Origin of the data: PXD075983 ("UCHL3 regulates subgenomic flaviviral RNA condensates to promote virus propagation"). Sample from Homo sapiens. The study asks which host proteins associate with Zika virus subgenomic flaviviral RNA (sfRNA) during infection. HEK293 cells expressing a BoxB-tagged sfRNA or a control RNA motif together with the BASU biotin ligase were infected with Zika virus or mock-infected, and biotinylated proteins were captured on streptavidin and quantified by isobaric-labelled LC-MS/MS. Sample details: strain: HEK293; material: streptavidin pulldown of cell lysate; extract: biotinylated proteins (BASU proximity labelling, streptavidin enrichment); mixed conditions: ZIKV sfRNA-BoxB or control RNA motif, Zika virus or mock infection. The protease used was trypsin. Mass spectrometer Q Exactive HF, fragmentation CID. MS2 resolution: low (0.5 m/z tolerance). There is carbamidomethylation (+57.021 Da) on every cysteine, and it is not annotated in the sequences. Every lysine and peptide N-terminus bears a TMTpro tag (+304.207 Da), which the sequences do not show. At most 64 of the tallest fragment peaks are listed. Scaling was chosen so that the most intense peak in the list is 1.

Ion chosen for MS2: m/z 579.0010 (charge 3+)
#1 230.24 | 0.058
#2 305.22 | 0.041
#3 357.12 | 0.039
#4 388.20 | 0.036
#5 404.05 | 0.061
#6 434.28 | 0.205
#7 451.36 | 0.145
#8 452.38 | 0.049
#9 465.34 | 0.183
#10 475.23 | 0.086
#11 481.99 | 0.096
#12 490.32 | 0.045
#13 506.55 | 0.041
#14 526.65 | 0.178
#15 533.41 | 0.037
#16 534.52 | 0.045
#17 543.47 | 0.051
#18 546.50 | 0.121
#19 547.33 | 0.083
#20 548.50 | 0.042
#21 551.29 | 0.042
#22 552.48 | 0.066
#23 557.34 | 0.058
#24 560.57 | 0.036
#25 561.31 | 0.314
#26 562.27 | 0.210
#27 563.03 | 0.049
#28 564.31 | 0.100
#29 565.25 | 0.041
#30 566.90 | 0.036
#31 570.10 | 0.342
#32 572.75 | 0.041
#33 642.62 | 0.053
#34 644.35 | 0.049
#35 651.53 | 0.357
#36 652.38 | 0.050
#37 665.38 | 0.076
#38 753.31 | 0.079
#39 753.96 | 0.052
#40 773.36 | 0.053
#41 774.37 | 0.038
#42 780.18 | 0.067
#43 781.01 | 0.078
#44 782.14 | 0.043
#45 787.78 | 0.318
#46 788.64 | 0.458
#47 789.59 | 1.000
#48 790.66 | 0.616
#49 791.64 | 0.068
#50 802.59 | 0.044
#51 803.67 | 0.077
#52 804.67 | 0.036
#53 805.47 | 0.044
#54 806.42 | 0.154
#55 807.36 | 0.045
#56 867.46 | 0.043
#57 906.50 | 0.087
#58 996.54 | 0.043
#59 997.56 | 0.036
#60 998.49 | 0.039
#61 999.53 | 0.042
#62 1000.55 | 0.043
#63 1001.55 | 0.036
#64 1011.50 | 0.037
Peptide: EPIERPEEK
Posterior probability: 95%
Mods: only the fixed ones; Formula: C64[13C]14H129N15[15N]4O24; Monoisotopic mass: 1733.9809 Da; Precursor error: +0.2 ppm; Bond coverage: 5 of 8; Organism: Homo sapiens; Observed mass: 1733.981 Da; Stretches of unproven order: P2-I3, P6-E8
Annotated peaks: b1 = 434.28, y1 = 451.36, y1 M+1 = 452.38, b5²⁺ = 465.34, y5²⁺ = 481.99, y6²⁺ = 546.50, b3 = 644.35, y8²⁺ = 651.53, b4 = 773.36, y4 = 806.42, y4 M+1 = 807.36